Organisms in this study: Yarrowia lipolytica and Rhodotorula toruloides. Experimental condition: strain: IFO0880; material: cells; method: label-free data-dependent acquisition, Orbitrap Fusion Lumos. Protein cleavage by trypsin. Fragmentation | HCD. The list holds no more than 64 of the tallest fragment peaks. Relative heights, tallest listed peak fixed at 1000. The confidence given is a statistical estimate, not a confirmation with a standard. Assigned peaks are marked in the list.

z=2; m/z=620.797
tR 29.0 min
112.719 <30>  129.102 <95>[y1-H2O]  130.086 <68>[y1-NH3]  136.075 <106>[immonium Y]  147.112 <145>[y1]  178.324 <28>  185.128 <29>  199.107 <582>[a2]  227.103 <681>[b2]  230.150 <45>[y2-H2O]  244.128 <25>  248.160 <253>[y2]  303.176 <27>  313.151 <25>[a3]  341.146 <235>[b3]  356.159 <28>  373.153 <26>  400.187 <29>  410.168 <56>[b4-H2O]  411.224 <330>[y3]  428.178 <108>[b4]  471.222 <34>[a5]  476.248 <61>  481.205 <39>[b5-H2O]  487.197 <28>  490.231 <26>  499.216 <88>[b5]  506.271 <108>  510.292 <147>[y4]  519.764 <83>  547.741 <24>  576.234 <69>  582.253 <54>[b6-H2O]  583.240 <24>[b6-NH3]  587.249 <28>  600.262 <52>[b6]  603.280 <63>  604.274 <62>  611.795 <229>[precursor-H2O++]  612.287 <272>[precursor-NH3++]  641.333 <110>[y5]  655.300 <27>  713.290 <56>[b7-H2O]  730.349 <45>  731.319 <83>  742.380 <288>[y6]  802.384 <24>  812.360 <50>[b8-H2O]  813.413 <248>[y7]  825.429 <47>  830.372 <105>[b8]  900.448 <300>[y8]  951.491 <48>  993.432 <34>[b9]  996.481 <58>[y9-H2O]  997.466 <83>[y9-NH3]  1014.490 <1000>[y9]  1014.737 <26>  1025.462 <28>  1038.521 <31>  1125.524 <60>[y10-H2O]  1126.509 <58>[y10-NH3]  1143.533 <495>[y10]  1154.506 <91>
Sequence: PENSATMVYTK
Conf.: near certain, 99%
PTMs: none
Calculated mass: 1239.5805 Da
Share of listed intensity explained: 84%
Backbone bonds with an ion: 10 of 10
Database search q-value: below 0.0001
Neutral mass: 1239.579 Da